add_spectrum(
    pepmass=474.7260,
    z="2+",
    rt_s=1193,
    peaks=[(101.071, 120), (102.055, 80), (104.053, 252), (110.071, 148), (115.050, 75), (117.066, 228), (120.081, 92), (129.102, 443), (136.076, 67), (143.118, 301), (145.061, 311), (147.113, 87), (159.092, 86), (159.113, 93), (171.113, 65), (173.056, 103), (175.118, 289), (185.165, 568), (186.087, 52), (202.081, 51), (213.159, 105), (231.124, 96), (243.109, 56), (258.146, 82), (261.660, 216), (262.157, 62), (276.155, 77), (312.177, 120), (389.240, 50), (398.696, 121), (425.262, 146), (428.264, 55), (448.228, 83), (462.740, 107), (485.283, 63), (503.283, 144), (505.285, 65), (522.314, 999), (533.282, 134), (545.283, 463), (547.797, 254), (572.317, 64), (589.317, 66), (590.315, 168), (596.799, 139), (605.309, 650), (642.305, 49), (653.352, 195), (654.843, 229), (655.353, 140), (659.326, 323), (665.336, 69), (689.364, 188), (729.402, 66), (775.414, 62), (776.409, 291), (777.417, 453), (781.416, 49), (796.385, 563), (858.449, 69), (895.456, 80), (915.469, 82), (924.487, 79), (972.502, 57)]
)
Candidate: DGSWNIEK (prob. 90%)
PTMs: none | Precursor error: +2.7 ppm | Taxon: Akkermansia muciniphila | Order not fixed by the main ion series: D1-G2
Ion assignments:
| m/z | ion |
|---|---|
| 147.113 | y1 |
| 276.155 | y2 |
| 389.240 | y3 |
| 503.283 | y4 |
| 689.364 | y5 |
| 173.056 | b2 |
| 129.102 | y1-18 |
| 258.146 | y2-18 |
| 145.061 | a2 |
| 102.055 | immonium E |
| 159.092 | immonium W |
Probable second peptide in the scan: SGGTIRPGFEGGQMPLHR [z=4] - y1 175.118, b3 202.081, y2 312.177, y3 425.262, y4 522.314, b6 572.317, y5 653.352, y6 781.416, y8 895.456

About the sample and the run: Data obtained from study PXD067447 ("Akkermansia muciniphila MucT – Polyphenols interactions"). This sample is of Akkermansia muciniphila ATCC BAA-835 origin. Conditions of this sample: strain: MucT (ATCC BAA-835); material: cells; medium: basal medium; treatment: vehicle control; time: 21 h. enzyme=trypsin. Note that the data were acquired on Orbitrap Exploris 480 with HCD fragmentation.